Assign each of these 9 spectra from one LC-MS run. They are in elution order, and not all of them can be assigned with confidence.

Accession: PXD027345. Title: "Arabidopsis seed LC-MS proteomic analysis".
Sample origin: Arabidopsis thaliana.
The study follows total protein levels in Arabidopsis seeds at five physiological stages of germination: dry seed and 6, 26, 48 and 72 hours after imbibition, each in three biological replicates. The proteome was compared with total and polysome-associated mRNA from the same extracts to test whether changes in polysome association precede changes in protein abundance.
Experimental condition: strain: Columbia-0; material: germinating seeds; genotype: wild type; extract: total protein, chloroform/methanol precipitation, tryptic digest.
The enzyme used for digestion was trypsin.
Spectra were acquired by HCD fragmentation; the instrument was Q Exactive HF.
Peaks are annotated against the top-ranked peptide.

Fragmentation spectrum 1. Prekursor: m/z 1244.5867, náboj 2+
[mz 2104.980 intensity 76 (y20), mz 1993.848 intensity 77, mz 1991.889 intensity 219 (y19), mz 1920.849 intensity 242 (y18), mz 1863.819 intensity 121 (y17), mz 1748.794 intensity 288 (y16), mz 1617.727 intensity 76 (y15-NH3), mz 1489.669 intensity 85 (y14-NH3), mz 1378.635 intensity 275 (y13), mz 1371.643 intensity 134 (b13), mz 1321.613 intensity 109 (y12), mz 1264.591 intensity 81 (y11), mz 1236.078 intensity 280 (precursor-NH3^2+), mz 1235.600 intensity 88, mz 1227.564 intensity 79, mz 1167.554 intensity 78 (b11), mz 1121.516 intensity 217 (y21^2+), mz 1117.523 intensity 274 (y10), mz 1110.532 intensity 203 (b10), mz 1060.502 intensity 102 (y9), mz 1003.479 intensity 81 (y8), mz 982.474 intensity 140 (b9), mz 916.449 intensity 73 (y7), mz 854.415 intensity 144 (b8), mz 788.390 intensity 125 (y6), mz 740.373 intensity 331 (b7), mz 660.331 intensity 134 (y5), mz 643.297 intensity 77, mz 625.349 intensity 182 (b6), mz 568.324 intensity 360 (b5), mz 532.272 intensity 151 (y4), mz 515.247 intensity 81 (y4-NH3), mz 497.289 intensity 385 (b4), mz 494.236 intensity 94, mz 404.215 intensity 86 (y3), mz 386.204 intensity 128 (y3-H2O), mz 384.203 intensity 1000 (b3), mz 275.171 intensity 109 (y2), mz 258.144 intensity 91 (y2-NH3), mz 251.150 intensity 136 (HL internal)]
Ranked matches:
1) VFHLAGN[Deamidated]NQQGGFGGSQQQQEQK (0.98)
Mods: deamidation on N7
Calculated mass: 2487.1527 Da
Intensity explained: 94%
Backbone bonds with an ion: 20 of 22
Order taken from the database: V1-F2, Q22-K23

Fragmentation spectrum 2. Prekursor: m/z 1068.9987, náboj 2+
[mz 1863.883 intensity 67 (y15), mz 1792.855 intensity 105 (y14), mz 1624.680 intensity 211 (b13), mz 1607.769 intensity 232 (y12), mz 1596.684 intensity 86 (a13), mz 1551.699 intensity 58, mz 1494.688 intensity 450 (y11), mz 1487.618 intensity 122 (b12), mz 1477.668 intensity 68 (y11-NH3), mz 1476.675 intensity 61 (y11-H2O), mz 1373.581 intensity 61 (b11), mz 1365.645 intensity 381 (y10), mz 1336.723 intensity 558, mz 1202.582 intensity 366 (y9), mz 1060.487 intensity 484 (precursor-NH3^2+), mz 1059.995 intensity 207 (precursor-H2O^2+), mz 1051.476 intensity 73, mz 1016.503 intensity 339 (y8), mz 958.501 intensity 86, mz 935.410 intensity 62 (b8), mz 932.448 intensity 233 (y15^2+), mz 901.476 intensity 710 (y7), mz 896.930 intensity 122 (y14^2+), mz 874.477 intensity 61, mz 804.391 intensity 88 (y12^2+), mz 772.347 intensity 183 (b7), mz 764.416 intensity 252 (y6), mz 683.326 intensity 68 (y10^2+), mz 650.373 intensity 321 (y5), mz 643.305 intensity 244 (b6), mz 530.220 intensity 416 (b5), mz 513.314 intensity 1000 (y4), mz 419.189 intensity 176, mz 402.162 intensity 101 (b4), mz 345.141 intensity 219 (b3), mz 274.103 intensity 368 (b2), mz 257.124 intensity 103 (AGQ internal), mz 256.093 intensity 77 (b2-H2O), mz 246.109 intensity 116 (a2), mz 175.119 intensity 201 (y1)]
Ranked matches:
1) [Carbamidomethyl]-SEAGQIEYWDHNHPQLR (0.70)

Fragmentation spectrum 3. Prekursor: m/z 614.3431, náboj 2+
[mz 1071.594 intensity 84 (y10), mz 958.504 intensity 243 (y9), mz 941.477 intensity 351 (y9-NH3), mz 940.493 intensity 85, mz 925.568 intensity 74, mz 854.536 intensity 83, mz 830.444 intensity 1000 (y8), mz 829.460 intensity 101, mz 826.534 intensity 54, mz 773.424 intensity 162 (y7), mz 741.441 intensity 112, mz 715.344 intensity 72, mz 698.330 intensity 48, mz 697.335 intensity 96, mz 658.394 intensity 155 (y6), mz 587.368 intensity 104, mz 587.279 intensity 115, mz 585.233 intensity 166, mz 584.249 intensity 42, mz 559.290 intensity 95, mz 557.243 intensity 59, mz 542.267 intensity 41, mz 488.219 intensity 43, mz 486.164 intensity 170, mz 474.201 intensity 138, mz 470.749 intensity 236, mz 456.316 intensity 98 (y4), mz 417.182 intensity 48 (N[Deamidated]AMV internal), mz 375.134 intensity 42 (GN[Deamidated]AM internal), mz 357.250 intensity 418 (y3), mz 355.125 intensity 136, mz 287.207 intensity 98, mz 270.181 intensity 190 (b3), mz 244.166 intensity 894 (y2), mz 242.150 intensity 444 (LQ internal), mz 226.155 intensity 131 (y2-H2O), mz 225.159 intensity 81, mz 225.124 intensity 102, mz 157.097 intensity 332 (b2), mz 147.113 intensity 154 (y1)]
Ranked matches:
1) GVLQGN[Deamidated]AMVLPK (0.99)
Mods: deamidation on N6
Calculated mass: 1226.6693 Da
Intensity explained: 67%
Backbone bonds with an ion: 9 of 11
Order taken from the database: G1-V2, A7-M8

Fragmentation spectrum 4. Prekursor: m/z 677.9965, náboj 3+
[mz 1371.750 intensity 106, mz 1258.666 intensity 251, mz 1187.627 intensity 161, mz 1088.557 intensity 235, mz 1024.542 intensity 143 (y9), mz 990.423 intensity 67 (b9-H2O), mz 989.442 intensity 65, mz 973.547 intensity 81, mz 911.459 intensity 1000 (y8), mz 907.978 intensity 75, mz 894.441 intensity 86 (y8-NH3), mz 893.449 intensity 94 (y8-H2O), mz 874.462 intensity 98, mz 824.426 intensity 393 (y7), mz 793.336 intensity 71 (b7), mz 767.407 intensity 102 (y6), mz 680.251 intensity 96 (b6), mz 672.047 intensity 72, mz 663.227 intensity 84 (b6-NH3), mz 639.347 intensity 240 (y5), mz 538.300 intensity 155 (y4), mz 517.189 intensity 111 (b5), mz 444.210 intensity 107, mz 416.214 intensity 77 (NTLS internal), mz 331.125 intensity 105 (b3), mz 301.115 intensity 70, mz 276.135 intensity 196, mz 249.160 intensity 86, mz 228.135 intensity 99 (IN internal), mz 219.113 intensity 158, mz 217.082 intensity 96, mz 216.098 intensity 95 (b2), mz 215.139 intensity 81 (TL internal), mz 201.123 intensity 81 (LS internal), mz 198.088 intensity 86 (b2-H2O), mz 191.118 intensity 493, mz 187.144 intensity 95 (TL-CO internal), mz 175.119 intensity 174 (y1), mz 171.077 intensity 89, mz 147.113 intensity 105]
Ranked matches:
1) TNDN[Deamidated]AYINTLSGQTSYLR (0.95)
Mods: deamidation on N4
Calculated mass: 2030.9545 Da
Intensity explained: 58%
Backbone bonds with an ion: 12 of 17
Order taken from the database: T1-N2, N4-A5, N8-T9, S15-L17

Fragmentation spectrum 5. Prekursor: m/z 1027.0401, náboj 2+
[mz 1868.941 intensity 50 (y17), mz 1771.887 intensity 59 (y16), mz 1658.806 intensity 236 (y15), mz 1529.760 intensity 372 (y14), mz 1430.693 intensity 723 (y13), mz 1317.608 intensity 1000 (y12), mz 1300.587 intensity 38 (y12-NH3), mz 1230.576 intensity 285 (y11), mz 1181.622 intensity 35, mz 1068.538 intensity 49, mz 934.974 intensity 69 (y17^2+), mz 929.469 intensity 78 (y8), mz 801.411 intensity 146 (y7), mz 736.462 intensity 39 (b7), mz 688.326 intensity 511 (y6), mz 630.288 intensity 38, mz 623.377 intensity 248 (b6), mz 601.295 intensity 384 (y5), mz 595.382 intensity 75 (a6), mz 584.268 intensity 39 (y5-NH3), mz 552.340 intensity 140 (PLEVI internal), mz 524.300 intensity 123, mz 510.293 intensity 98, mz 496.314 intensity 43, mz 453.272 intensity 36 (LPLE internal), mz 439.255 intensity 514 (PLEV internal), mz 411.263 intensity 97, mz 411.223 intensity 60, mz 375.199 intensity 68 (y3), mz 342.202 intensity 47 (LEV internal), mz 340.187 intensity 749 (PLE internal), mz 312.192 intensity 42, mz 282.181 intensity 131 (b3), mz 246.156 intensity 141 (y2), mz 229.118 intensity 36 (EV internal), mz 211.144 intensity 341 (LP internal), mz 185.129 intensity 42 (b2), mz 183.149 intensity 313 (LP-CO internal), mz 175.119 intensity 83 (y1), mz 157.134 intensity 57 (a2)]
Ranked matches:
1) ALPLEVISN[Ammonia-loss]GFQISPEEAR (0.75)

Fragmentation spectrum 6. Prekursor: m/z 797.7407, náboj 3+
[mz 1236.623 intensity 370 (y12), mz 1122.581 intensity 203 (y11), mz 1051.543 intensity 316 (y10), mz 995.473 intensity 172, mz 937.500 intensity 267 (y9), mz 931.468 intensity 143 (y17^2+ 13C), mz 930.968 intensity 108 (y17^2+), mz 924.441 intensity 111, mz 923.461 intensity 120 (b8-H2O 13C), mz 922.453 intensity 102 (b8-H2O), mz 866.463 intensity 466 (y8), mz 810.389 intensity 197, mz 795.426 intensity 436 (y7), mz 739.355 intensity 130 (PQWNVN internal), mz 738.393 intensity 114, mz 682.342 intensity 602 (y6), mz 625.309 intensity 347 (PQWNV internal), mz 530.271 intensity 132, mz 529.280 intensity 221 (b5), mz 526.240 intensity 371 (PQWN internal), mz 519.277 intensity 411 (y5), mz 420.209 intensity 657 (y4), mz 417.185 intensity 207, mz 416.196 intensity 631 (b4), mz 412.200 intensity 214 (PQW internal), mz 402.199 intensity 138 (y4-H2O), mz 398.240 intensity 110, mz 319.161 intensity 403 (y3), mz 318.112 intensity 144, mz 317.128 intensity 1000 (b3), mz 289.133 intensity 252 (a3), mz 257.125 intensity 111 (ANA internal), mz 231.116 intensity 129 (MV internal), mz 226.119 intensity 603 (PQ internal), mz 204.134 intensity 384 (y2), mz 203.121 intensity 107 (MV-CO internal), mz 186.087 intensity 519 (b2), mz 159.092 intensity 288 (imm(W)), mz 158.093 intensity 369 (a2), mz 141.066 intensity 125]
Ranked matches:
1) NAMVLPQWNVNANAALYVTN[Deamidated]GK picked at isotope +2 (0.60)

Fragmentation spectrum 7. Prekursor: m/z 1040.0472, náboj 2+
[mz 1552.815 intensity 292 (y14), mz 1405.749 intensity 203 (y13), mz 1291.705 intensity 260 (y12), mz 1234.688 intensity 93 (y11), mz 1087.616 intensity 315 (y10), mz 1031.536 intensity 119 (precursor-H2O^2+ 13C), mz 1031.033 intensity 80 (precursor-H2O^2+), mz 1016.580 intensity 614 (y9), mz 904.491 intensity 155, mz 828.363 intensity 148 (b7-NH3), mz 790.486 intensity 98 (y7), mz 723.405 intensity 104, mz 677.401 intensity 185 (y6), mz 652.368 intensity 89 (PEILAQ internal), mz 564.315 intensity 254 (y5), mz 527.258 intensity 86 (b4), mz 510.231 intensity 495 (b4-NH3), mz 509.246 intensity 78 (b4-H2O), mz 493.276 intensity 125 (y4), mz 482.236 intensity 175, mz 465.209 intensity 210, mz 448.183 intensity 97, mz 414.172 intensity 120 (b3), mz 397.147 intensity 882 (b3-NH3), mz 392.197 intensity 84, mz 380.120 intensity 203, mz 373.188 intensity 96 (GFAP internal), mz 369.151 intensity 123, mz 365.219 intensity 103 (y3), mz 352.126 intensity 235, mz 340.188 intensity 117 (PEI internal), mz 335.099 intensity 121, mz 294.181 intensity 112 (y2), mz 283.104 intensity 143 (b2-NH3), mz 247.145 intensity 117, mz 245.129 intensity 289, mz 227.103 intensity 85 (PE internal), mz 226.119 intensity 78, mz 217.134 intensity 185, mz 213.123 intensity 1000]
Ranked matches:
1) [Carbamidomethyl]-QNNIFNGFAPEILAQAFK (0.45)

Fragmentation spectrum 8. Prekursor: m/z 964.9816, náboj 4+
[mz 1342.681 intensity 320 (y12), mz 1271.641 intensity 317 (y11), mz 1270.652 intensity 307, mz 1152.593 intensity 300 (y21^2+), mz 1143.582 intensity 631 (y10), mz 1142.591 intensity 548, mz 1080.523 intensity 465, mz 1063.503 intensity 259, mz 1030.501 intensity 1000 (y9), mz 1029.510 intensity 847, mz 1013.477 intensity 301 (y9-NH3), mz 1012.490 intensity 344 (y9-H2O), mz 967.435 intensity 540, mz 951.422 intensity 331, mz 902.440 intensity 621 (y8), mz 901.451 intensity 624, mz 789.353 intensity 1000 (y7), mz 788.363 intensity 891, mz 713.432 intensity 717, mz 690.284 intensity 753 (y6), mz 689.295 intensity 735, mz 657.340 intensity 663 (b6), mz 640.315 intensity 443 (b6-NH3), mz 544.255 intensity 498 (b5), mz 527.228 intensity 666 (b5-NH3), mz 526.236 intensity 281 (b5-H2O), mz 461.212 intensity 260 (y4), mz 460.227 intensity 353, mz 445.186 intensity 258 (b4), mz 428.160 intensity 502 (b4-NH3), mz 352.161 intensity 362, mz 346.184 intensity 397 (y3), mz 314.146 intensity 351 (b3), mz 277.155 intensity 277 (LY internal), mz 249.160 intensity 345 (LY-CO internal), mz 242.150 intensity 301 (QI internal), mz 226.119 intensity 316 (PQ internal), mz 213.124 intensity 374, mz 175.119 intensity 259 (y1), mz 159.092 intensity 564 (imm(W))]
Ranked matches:
1) QNAMVLPQWN[Deamidated]ANANAILYVTDGEAQIQIVNDN[Deamidated]GNR (0.20)
2) QNAMVLPQWNAN[Deamidated]ANAILYVTDGEAQIQIVNDN[Deamidated]GNR (0.20)
3) QNAMVLPQWNANANAILYVTDGEAQIQIVN[Deamidated]DNGNR picked at isotope +1 (0.20)
4) QNAMVLPQWNANAN[Deamidated]AILYVTDGEAQIQIVNDN[Deamidated]GNR (0.15)

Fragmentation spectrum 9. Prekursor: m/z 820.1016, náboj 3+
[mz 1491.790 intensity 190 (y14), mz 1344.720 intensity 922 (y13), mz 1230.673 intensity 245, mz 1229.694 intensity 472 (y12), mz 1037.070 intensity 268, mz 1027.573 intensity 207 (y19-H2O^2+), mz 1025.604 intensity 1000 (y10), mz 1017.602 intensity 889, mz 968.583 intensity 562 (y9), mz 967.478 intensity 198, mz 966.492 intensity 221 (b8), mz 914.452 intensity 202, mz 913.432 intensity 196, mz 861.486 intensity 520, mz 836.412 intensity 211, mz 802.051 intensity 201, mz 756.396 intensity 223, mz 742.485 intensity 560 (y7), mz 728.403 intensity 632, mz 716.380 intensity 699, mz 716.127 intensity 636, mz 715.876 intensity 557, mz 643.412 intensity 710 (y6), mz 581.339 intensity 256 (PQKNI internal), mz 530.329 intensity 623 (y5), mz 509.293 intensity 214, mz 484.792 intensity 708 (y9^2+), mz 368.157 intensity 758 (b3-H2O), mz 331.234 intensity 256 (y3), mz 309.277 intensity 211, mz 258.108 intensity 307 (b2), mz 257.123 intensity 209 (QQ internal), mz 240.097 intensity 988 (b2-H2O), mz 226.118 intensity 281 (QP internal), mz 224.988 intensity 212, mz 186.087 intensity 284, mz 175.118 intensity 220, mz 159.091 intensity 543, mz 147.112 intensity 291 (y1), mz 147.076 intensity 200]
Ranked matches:
1) EQQPQKNIFN[Deamidated]GFGPEVIAQALK picked at isotope +1 (0.80)